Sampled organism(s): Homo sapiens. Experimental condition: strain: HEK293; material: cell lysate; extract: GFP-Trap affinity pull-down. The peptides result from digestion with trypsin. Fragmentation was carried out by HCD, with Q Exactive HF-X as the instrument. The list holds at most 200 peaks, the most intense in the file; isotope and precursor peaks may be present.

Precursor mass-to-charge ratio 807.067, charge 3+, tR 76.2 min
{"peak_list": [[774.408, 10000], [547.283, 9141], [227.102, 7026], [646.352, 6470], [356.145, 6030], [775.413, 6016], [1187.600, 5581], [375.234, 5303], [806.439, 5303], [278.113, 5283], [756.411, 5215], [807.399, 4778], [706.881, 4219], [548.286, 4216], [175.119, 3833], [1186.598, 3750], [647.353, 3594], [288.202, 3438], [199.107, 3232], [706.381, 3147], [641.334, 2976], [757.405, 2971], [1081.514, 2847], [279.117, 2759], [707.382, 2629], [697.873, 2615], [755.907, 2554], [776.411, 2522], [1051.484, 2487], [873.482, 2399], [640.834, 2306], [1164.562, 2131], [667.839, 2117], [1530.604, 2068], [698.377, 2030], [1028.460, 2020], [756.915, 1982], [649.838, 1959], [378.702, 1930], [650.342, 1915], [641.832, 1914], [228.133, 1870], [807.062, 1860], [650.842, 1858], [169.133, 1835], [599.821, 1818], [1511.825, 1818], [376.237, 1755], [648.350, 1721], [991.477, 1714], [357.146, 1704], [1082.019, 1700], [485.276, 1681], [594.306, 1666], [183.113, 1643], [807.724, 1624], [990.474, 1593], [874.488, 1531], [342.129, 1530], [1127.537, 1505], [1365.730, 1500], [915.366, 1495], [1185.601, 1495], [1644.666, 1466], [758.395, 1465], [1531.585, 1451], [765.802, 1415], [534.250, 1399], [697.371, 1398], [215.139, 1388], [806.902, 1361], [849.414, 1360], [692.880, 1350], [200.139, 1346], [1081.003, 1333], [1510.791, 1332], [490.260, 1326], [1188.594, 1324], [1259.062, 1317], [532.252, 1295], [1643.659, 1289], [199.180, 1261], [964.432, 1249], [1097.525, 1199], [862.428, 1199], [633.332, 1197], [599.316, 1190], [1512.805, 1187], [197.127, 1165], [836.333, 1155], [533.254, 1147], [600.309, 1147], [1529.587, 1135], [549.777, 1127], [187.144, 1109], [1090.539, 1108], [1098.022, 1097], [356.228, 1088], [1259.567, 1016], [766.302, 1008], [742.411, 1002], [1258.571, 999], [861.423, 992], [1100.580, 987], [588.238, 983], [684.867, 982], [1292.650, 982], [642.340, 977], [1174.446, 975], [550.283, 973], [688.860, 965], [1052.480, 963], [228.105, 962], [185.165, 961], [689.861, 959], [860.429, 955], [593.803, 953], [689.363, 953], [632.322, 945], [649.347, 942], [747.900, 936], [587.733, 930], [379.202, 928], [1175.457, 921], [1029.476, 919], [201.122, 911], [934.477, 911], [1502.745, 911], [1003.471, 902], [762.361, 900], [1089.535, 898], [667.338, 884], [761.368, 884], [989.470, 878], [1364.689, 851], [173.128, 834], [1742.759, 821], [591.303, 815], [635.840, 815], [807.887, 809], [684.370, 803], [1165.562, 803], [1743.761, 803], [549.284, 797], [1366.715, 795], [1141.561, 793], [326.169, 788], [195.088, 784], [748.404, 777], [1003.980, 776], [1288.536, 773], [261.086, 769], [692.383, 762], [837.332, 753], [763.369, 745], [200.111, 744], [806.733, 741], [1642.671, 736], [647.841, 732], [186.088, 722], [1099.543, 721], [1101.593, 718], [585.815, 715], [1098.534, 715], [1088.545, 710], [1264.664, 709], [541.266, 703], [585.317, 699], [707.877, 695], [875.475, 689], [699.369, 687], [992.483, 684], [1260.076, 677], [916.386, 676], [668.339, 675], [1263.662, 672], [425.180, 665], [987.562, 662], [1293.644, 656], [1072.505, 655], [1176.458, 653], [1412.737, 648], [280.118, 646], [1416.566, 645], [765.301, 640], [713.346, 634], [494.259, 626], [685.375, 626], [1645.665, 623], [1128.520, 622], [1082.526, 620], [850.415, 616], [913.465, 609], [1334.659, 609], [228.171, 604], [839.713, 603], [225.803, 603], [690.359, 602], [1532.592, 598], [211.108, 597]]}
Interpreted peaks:
y1 +R	175.119
y2 +L	288.202
y8	849.414
y9 +D	964.432
y10 +S	1051.484
y11 +L	1164.562
y12 +K	1292.650
y17^2	934.477
y21^2	1141.561
b2 +HG	195.088
b8	915.366
b9 +I	1028.460
b10 +V	1127.537
b12^2 +KL	684.867
a10	1099.543
p^3	807.062
p^3 13C	807.399
y8 13C	850.415
y10 13C	1052.480
y11 13C	1165.562
y12 13C	1293.644
Plausible peptides:
- HGEIDYEAIVKLSDGFNGADLR	strong, 90%
Modifications: none
Formula: C106H163N29O36
Explained intensity: 11%
Bonds covered: 12 of 21
Source protein: 26S proteasome regulatory subunit 10B (PSMC6, P62333)
Protein positions: 323-344
Taxon: Homo sapiens
Measured neutral mass: 2418.179 Da
Order not shown by the fragments: E3-D5, Y6-A8, G15-D20